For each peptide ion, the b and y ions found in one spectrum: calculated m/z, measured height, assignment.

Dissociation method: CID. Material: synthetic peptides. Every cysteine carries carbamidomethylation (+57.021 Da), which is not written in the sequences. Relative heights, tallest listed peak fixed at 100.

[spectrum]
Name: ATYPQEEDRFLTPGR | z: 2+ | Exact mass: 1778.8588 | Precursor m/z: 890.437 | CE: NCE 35
Peak	m/z (Th)	Intensity	annotation
1	329.193	11	y3+
2	336.155	1	b3+
3	423.751	15	y7++
4	430.241	11	y4+
5	433.208	2	b4+
6	481.264	3	y8++
7	543.325	8	y5+
8	545.786	10	y9++
9	610.307	5	y10++
10	619.278	3	b10++
11	674.336	2	y11++
12	675.820	5	b11++
13	690.309	42	b6+
14	690.393	42	y6+
15	722.863	27	y12++
16	726.344	6	b12++
17	774.870	6	b13++
18	803.381	6	b14++
19	804.394	18	y13++
20	819.352	15	b7+
21	846.494	100	y7+
22	854.918	15	y14++
23	934.379	11	b8+
24	961.521	10	y8+
25	1090.480	15	b9+
26	1090.564	15	y9+
27	1237.548	5	b10+
28	1347.665	2	y11+
29	1350.632	11	b11+
30	1444.718	3	y12+
31	1451.680	28	b12+
32	1605.754	10	b14+

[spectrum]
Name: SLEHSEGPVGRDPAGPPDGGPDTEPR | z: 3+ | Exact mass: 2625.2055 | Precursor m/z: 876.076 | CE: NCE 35
Peak	m/z (Th)	Intensity	annotation
1	272.172	22	y2+
2	309.148	1	y5++
3	330.166	1	b3+
4	342.153	1	b6++
5	357.674	1	y6++
6	370.664	1	b7++
7	386.185	1	y7++
8	401.214	2	y3+
9	419.190	1	b8++
10	467.225	19	b4+
11	468.725	2	b9++
12	472.209	1	y9++
13	497.235	2	b10++
14	502.262	40	y4+
15	520.736	3	y10++
16	554.257	16	b5+
17	569.262	30	y11++
18	575.286	6	b11++
19	597.773	10	y12++
20	617.289	1	y5+
21	632.799	38	b12++
22	633.291	38	y13++
23	681.818	34	y14++
24	683.299	24	b6+
25	714.342	5	y6+
26	716.844	23	b14++
27	739.331	3	y15++
28	740.321	16	b7+
29	745.355	26	b15++
30	771.363	5	y7+
31	793.882	12	b16++
32	817.382	7	y16++
33	828.385	80	y8+
34	837.374	4	b8+
35	842.408	3	b17++
36	845.893	50	y17++
37	895.427	3	y18++
38	899.921	51	b18++
39	928.432	4	b19++
40	936.442	22	b9+
41	943.953	33	y19++
42	956.943	3	b20++
43	972.464	100	y20++
44	993.464	5	b10+
45	1005.469	2	b21++
46	1036.985	42	y21++
47	1040.464	25	y10+
48	1062.983	33	b22++
49	1080.501	95	y22++
50	1113.506	6	b23++
51	1137.517	19	y11+
52	1149.031	23	y23++
53	1149.565	23	b11+
54	1178.028	75	b24++
55	1194.539	24	y12+
56	1213.552	8	y24++
57	1226.554	3	b25++
58	1264.592	30	b12+
59	1265.576	14	y13+
60	1361.644	1	b13+
61	1362.628	36	y14+
62	1432.682	6	b14+
63	1477.655	3	y15+
64	1489.703	18	b15+
65	1586.756	1	b16+
66	1798.835	1	b18+
67	1855.857	1	b19+
68	1912.878	1	b20+

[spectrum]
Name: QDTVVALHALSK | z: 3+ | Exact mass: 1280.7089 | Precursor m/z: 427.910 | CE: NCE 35
Peak	m/z (Th)	Intensity	annotation
1	147.113	5	y1+
2	174.118	1	y3++
3	234.145	4	y2+
4	244.093	4	b2+
5	278.166	30	y5++
6	334.708	22	y6++
7	345.140	1	b3+
8	347.229	12	y3+
9	370.227	93	y7++
10	418.266	23	y4+
11	419.761	100	y8++
12	432.732	1	b8++
13	444.209	1	b4+
14	468.251	1	b9++
15	469.295	14	y9++
16	519.819	35	y10++
17	543.277	2	b5+
18	555.325	31	y5+
19	568.309	19	b11++
20	577.332	15	y11++
21	668.409	9	y6+
22	727.398	1	b7+
23	739.446	10	y7+
24	838.515	2	y8+
25	935.495	1	b9+
26	937.583	1	y9+

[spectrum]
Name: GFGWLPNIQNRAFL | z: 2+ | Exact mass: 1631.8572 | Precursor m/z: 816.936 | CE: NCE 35
Peak	m/z (Th)	Intensity	annotation
1	262.119	1	b3+
2	279.170	1	y2+
3	350.207	1	y3+
4	431.251	1	y7++
5	448.198	7	b4+
6	488.272	2	y8++
7	506.309	2	y4+
8	536.799	8	y9++
9	561.282	27	b5+
10	593.341	4	y10++
11	620.352	8	y5+
12	642.336	2	b11++
13	658.335	2	b6+
14	677.854	14	b12++
15	686.380	7	y11++
16	714.891	6	y12++
17	748.410	13	y6+
18	751.389	52	b13++
19	772.378	2	b7+
20	788.425	1	y13++
21	861.494	3	y7+
22	885.462	5	b8+
23	975.537	2	y8+
24	1013.520	3	b9+
25	1072.590	100	y9+
26	1127.563	1	b10+
27	1185.674	18	y10+
28	1283.664	1	b11+
29	1354.702	3	b12+
30	1371.753	1	y11+
31	1428.775	1	y12+
32	1501.770	1	b13+

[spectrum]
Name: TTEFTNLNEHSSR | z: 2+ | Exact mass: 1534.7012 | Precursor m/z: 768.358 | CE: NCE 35
Peak	m/z (Th)	Intensity	annotation
1	262.151	9	y2+
2	332.145	10	b3+
3	349.183	35	y3+
4	421.709	2	y7++
5	479.214	13	b4+
6	486.242	56	y4+
7	529.255	6	y9++
8	580.261	5	b5+
9	594.270	16	b10++
10	602.789	65	y10++
11	615.284	41	y5+
12	637.786	3	b11++
13	667.310	68	y11++
14	681.302	1	b12++
15	694.304	9	b6+
16	717.834	20	y12++
17	729.327	100	y6+
18	807.388	10	b7+
19	842.411	42	y7+
20	921.431	7	b8+
21	956.454	88	y8+
22	1050.474	9	b9+
23	1057.502	88	y9+
24	1187.533	26	b10+
25	1204.571	24	y10+
26	1274.565	15	b11+
27	1333.613	11	y11+
28	1361.597	6	b12+

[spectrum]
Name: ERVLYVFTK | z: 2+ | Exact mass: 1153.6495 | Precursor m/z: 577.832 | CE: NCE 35
Peak	m/z (Th)	Intensity	annotation
1	248.160	21	y2+
2	286.151	4	b2+
3	331.187	1	b5++
4	380.721	1	b6++
5	385.219	2	b3+
6	395.229	26	y3+
7	435.260	1	y7++
8	454.255	3	b7++
9	494.297	11	y4+
10	498.303	7	b4+
11	504.779	8	b8++
12	513.311	100	y8++
13	657.361	9	y5+
14	661.367	17	b5+
15	760.435	60	b6+
16	770.445	5	y6+
17	869.513	11	y7+
18	907.504	73	b7+
19	1008.551	37	b8+
20	1025.614	2	y8+

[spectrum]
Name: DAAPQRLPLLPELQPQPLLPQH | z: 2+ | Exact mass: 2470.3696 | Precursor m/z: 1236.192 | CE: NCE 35
Peak	m/z (Th)	Intensity	annotation
1	355.161	1	b4+
2	381.188	33	y3+
3	483.220	1	b5+
4	494.272	8	y4+
5	586.843	1	b11++
6	607.356	1	y5+
7	639.321	11	b6+
8	650.356	1	y11++
9	651.364	1	b12++
10	704.409	31	y6+
11	707.906	1	b13++
12	752.405	16	b7+
13	755.425	1	y13++
14	771.936	1	b14++
15	820.462	1	b15++
16	832.468	1	y7+
17	849.458	2	b8+
18	917.035	1	y16++
19	929.520	42	y8+
20	933.018	4	b17++
21	962.542	20	b9+
22	989.560	5	b18++
23	995.086	2	y17++
24	1046.102	4	b19++
25	1057.579	3	y9+
26	1075.626	100	b10+
27	1094.628	1	b20++
28	1170.663	18	y10+
29	1172.679	4	b11+
30	1299.706	4	y11+
31	1301.721	20	b12+
32	1396.758	73	y12+
33	1414.805	22	b13+
34	1509.842	12	y13+
35	1542.864	72	b14+
36	1622.927	2	y14+
37	1639.917	3	b15+
38	1719.979	19	y15+
39	1767.975	38	b16+
40	1833.063	3	y16+
41	1865.028	1	b17+
42	1978.112	16	b18+
43	1989.164	1	y17+

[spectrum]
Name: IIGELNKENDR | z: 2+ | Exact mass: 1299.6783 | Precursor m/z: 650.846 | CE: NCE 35
Peak	m/z (Th)	Intensity	annotation
1	227.175	5	b2+
2	284.197	3	b3+
3	290.146	2	y2+
4	331.167	1	y5++
5	384.734	1	b7++
6	388.188	2	y6++
7	404.189	10	y3+
8	413.239	9	b4+
9	444.730	9	y7++
10	449.256	1	b8++
11	506.277	1	b9++
12	509.252	5	y8++
13	526.324	2	b5+
14	533.231	21	y4+
15	537.762	100	y9++
16	563.791	1	b10++
17	594.304	39	y10++
18	640.366	2	b6+
19	661.326	13	y5+
20	768.461	4	b7+
21	775.369	33	y6+
22	888.453	28	y7+
23	897.504	5	b8+
24	1011.547	1	b9+
25	1017.496	4	y8+
26	1074.517	58	y9+
27	1126.574	14	b10+
28	1187.601	1	y10+